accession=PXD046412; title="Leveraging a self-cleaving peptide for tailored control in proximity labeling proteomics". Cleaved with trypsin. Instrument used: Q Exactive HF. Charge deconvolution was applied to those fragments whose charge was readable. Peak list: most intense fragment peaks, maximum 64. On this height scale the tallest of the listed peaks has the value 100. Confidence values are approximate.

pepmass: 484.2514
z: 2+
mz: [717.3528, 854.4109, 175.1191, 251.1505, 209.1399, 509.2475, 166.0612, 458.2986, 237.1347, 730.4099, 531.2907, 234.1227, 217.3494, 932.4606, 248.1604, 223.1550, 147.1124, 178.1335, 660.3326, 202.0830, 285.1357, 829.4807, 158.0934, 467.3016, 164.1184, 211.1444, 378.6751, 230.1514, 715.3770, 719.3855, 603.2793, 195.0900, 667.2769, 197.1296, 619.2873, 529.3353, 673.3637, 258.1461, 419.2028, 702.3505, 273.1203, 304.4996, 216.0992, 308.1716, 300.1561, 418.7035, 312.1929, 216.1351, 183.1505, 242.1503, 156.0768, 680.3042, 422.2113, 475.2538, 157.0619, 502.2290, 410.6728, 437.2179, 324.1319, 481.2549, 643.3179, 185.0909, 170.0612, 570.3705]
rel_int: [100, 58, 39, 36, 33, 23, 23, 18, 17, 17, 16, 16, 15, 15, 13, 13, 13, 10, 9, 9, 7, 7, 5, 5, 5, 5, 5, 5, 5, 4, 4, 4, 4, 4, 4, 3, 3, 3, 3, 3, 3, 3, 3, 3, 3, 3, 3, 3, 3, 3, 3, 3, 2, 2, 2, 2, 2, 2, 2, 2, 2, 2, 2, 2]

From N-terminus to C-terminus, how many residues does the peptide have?
8 residues in total.

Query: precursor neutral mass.
966.488 Da, obtained as 2 × (m/z − 1.00728).

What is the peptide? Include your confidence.
* LHGELQDR | 0.99

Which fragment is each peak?
- y6, 717.3528
- y7, 854.4109
- y1, 175.1191
- b2, 251.1505
- y4, 531.2907
- a2, 223.1550
- y5, 660.3326
- y1-17, 158.0934
- b4-18, 419.2028
- y2-17, 273.1203
- b3, 308.1716
- int. GEL, 300.1561
- y7-18(2+), 418.7035
- int. LQ, 242.1503
- b4, 437.2179
- int. HGE, 324.1319

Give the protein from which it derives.
Nucleolar RNA helicase 2 (DDX21, Q9NR30), residues 248 to 255.